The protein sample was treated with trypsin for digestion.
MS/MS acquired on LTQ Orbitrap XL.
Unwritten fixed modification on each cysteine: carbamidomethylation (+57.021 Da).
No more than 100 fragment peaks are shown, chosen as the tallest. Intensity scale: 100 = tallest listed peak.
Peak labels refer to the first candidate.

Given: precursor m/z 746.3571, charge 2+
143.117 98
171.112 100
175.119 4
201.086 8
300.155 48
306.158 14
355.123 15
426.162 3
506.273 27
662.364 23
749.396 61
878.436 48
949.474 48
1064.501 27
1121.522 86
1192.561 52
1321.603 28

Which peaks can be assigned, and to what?
175.119 -> y1 | 306.158 -> y2 | 506.273 -> y4 | 662.364 -> y6 | 749.396 -> y7 | 878.436 -> y8 | 949.474 -> y9 | 1064.501 -> y10 | 1121.522 -> y11 | 1192.561 -> y12 | 1321.603 -> y13 | 171.112 -> b2 | 300.155 -> b3 | 143.117 -> a2 | 201.086 -> EA internal

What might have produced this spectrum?
AVEAGDAESGVTVMR
Reliability: near certain, 99%

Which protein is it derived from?
Methionyl-tRNA formyltransferase (fmt, Q88RR2), residues 123 to 137.

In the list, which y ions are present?
y1, y2, y4, y6, y7, y8, y9, y10, y11, y12 and y13.

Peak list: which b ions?
b2 and b3.